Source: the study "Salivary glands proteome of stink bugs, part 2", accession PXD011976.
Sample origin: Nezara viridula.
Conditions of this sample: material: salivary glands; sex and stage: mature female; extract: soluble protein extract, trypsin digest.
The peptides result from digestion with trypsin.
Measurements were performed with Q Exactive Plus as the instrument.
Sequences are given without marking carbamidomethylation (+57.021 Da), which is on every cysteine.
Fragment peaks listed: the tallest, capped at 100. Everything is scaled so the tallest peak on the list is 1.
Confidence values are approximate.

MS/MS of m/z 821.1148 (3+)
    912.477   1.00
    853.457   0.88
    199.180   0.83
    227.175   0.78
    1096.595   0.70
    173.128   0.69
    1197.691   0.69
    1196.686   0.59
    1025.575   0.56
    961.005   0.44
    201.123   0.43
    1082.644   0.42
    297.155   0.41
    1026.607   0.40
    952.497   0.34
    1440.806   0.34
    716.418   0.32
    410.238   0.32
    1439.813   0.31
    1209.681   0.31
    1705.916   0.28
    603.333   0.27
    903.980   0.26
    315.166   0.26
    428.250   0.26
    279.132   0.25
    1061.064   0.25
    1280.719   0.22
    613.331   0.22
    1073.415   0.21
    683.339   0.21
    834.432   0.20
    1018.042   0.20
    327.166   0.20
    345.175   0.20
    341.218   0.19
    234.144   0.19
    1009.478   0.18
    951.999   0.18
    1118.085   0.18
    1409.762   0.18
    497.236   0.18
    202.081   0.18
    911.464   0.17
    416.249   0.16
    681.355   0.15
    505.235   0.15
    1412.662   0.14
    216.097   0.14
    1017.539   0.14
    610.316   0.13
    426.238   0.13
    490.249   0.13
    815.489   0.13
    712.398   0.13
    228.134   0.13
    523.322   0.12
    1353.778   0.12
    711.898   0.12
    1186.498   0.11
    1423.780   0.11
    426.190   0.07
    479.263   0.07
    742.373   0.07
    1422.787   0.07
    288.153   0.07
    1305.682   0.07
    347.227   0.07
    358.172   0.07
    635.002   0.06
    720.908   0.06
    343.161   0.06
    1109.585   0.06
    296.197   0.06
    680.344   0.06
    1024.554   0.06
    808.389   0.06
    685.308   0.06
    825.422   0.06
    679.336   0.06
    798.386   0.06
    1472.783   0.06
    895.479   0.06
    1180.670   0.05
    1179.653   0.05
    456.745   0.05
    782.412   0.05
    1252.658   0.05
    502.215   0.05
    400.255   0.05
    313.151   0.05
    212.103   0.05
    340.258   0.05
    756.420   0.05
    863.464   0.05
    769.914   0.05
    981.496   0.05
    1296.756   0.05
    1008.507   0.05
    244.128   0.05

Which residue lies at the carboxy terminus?
K, lysine.

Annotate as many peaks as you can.
234.144 y2, 347.227 y3, 613.331 y5, 742.373 y6, 912.477 y8, 456.745 y8²⁺, 1025.575 y9, 1096.595 y10, 1209.681 y11, 1280.719 y12, 1409.762 y13, 1705.916 y16, 853.457 y16²⁺, 903.980 y17²⁺, 961.005 y18²⁺, 1017.539 y19²⁺, 1061.064 y20²⁺, 1118.085 y21²⁺, 227.175 b2, 341.218 b3, 428.250 b4, 756.420 b7, 1252.658 b12, 895.479 y17-NH3²⁺, 951.999 y18-H2O²⁺, 952.497 y18-NH3²⁺, 1109.585 y21-NH3²⁺, 410.238 b4-H2O, 523.322 b5-H2O, 199.180 a2, 400.255 a4, 173.128 internal SI-CO, 201.123 internal SI, 202.081 internal NS, 216.097 internal NT, 228.134 internal LN, 297.155 internal PAQ, 313.151 internal NTP, 315.166 internal LNS, 497.236 internal PAQEA, 610.316 internal PAQEAI, 1018.042 y19²⁺ isotope

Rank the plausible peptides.
1. ILNSINTPAQEAIAIGLEHEISK (0.99)

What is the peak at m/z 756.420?
The ion b7 gives the peak at m/z 756.420; it corresponds to the first 7 residues (ILNSINT), charge 1+.

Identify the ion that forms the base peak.
m/z 912.477 is identified as y8, representing the last 8 residues (GLEHEISK), charge 1+.

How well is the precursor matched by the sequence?
+0.1 ppm, based on a calculated m/z of 821.1147.